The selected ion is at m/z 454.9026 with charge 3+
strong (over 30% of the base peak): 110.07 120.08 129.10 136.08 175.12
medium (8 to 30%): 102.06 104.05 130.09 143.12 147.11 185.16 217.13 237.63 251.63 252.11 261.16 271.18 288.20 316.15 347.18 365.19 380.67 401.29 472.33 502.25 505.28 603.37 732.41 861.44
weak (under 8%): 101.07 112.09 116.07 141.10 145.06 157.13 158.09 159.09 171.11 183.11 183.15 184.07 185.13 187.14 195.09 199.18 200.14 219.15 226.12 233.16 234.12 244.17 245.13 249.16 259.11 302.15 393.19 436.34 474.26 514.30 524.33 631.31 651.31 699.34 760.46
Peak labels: 175.12 is y1 +R | 288.20 is y2 +L | 401.29 is y3 +I | 472.33 is y4 +A | 603.37 is y5 +M | 732.41 is y6 +E | 861.44 is y7 +E | 252.11 is b2 +HN | 365.19 is b3 +L | 502.25 is b4 +H | 251.63 is b4++ | 316.15 is b5++ +E | 380.67 is b6++ +E | 158.09 is y1-NH3 | 271.18 is y2-NH3 | 347.18 is b3-H2O | 474.26 is a4 | 157.13 is AI-CO internal | 185.13 is AI internal | 102.06 is imm(E) | 104.05 is imm(M) | 110.07 is imm(H) | 112.09 is imm(R-NH3)
Proposed peptide: HNLHEEMAILR
Confidence in the match: 99%
Modifications: none
Elemental formula: C58H95N19O17S
Calculated mass: 1361.6874 Da
Precursor mass error: -1.1 ppm
Backbone bonds with an ion: 9 of 10
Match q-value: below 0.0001
Protein's organism: Neurospora crassa
Neutral mass: 1361.686 Da

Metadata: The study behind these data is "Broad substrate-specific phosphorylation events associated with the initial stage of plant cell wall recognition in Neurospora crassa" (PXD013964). Species sampled: Neurospora crassa. Recorded for this sample: strain: FGSC 2489; genotype: wild type; medium: Vogel's salts, pre-grown on 2% sucrose; treatment: D-galacturonic acid + L-rhamnose; dose: 1 mM each; time: 2 minute. Proteins were digested with trypsin. MS instrument: Q Exactive.